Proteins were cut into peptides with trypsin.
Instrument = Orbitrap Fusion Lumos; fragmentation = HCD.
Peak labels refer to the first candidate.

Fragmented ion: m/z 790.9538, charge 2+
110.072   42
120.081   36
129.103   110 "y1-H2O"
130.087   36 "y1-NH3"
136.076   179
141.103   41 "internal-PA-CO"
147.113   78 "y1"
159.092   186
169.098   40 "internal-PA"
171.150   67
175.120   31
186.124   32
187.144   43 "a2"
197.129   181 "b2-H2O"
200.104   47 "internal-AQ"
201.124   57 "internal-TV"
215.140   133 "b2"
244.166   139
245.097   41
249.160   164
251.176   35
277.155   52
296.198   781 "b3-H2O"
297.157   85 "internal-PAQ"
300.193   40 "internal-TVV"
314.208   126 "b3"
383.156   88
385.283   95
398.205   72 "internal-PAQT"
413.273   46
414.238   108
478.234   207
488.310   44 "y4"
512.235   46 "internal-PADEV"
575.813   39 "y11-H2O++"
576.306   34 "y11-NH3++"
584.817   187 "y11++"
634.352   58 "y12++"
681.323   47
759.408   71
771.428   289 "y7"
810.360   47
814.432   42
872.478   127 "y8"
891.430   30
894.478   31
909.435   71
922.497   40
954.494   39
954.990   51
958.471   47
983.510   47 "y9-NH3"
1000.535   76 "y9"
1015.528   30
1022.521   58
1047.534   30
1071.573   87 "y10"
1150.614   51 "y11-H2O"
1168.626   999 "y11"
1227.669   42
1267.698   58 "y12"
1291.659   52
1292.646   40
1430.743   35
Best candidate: LTVVPAQTPADEVLK
Estimated probability: 99%
Formula: C71H121N17O23
Mass error: +6.9 ppm
Precursor neutral mass: 1579.893 Da